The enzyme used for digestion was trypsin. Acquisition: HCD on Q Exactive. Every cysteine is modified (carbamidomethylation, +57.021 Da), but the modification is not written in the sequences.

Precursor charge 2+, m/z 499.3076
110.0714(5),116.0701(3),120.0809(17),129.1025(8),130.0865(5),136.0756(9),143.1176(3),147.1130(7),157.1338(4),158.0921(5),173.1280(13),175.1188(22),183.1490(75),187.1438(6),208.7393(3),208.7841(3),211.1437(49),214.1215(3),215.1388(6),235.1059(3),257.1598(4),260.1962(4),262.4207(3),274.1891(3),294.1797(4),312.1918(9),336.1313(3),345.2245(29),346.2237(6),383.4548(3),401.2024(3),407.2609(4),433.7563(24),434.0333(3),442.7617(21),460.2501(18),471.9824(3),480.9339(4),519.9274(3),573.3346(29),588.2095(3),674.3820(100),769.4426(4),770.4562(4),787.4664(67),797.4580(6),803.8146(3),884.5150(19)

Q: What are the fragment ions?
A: 158.09 y1-NH3 | 175.12 y1 | 183.15 a2 | 187.14 LT-CO internal | 211.14 b2 | 215.14 LT internal | 257.16 y2-NH3 | 274.19 y2 | 294.18 PLT-H2O internal | 312.19 PLT internal | 345.22 y3 | 401.20 TIDA internal | 407.26 b4-H2O | 433.76 y8-H2O²⁺ | 442.76 y8²⁺ | 460.25 y4 | 573.33 y5 | 674.38 y6 | 787.47 y7 | 884.52 y8

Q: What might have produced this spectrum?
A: LPLTIDAVR (confidence 0.99)